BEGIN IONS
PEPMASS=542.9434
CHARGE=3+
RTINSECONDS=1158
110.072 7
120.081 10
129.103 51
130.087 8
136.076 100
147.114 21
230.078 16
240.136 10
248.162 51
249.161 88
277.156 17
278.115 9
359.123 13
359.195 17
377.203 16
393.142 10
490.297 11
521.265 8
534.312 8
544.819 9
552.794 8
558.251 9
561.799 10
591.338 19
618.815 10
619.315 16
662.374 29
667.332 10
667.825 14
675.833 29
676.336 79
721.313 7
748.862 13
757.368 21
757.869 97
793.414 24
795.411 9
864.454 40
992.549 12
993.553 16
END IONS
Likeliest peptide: IYNDEKAMATIETK (high, 99%)
Modified residues: none | Backbone bonds with an ion: 11 of 13 | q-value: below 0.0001 | Source protein: Small ribosomal subunit protein eS24 (rps24e, P61193) | Location: 70-83 | Taxon: Methanococcus maripaludis | Neutral mass: 1625.808 Da | Order not shown by the fragments: D4-E5, T10-I11
Annotated peaks: y1-H2O = 129.103, y1-NH3 = 130.087, immonium Y = 136.076, y1 = 147.114, ND internal = 230.078, y2 = 248.162, a2 = 249.161, b2 = 277.156, YN internal = 278.115, NDE internal = 359.123, y3-H2O = 359.195, y3 = 377.203, YND internal = 393.142, y5 = 591.338, y11^2 = 618.815, y6 = 662.374, y12^2 = 675.833, y13^2 = 757.368, y7 = 793.414, y8 = 864.454, y9 = 992.549

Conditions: Species in the dataset: Nitratidesulfovibrio vulgaris str. Hildenborough and Methanococcus maripaludis S2. Proteolysis was carried out with trypsin. Spectra were recorded on Orbitrap Exploris 480 using HCD fragmentation.